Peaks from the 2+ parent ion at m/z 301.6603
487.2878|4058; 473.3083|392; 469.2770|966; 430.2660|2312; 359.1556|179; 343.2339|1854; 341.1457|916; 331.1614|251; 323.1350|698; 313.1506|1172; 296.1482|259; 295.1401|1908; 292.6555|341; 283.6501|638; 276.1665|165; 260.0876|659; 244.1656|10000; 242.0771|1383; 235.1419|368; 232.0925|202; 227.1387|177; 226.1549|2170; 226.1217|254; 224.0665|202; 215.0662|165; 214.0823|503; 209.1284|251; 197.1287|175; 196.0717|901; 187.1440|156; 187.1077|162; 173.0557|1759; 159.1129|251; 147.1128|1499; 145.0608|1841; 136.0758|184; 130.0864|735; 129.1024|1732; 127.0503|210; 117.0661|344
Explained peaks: 147.1128: y1+, 244.1656: y2+, 343.2339: y3+, 430.2660: y4+, 487.2878: y5+, 173.0557: b2+, 260.0876: b3+, 359.1556: b4+, 129.1024: y1-H2O+, 130.0864: y1-NH3+, 226.1549: y2-H2O+, 227.1387: y2-NH3+, 469.2770: y5-H2O+, 235.1419: y5-H2O++, 242.0771: b3-H2O+, 341.1457: b4-H2O+, 145.0608: a2+, 232.0925: a3+, 331.1614: a4+, 292.6555: precursor-H2O++, 159.1129: int(SV-CO), 187.1077: int(SV), 197.1287: int(VP)
Peptide matches:
#1 N[+0.9840]GSVPK: firm, 99%
Monoisotopic mass: 601.3071 Da; Matched intensity: 80%; Neutral mass: 601.306 Da

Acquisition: Species sampled: Homo sapiens. Proteolysis was carried out with trypsin. Fragmentation method: HCD.